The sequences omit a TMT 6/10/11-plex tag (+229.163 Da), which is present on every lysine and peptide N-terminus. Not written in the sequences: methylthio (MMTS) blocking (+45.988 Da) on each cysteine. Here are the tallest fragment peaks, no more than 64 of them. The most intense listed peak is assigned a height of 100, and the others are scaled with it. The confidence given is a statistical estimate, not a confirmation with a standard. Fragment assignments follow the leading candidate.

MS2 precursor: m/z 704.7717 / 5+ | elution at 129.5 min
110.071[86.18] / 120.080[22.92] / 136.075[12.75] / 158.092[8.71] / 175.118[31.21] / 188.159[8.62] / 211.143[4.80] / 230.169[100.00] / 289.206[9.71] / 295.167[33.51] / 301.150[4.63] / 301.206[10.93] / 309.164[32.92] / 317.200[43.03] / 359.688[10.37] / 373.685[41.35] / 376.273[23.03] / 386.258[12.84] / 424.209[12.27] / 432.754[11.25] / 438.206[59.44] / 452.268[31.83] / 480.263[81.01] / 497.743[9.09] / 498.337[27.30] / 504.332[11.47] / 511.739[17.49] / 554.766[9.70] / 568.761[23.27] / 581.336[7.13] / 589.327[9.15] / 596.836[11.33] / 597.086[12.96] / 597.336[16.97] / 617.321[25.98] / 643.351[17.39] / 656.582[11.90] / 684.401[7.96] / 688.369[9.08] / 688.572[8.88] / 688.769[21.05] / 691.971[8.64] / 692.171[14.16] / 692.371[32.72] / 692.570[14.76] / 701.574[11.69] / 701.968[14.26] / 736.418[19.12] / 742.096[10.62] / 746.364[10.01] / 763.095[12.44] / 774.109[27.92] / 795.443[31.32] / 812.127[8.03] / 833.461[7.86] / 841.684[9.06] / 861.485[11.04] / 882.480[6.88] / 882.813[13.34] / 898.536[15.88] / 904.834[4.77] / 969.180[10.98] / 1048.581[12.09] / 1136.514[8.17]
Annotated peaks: 175.118 -> y1 +R, 498.337 -> y4 +PLI, 684.401 -> y6 +GE, 898.536 -> y8 +IT, 763.095 -> y16^3+, 795.443 -> y17^3+ +P, 833.461 -> y18^3+ +N, 882.480 -> y19^3+ +F, 317.200 -> b1 +S, 480.263 -> b2 +Y, 617.321 -> b3 +H, 309.164 -> b3^2+, 746.364 -> b4 +E, 373.685 -> b4^2+, 438.206 -> b5^2+ +E, 511.739 -> b6^2+ +F, 1136.514 -> b7 +N, 568.761 -> b7^2+, 158.092 -> y1-NH3, 289.206 -> a1, 452.268 -> a2, 589.327 -> a3, 691.971 -> parent-CH4SO^5+, 211.143 -> PL internal, 110.071 -> H immonium, 120.080 -> F immonium, 136.075 -> Y immonium, 230.169 -> cleaved tag, 692.171 -> parent-CH4SO^5+ isotope, 692.371 -> parent-CH4SO^5+ 2nd isotope, 692.570 -> parent-CH4SO^5+ 3rd isotope, 882.813 -> y19^3+ isotope
Suggested sequence: SYHEEFNPPKEAM[Oxidation]KDDITGEPLIR - 99%
Modifications: oxidation on M13
Chemical formula: C148[13C]12H250N35[15N]3O48S
Monoisotopic mass: 3518.8324 Da
Mass error: -2.9 ppm
Explained intensity: 67%
Backbone bonds with an ion: 12 of 23
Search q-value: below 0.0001
Protein: Adenylate kinase 2, mitochondrial (Ak2, P29410)
Position in protein: 151-174
Taxon: Rattus norvegicus
Measured neutral mass: 3518.822 Da
Order not shown by the fragments: P9-D16, I17-T18, G19-E20, P21-I23

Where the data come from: Species in the dataset: Mus musculus and Rattus norvegicus. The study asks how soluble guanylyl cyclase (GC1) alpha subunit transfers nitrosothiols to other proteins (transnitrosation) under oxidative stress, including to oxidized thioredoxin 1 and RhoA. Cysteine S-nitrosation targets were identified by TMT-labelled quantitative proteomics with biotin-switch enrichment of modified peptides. The proteins underwent trypsin digestion. What were the spectra measured on? Q Exactive HF.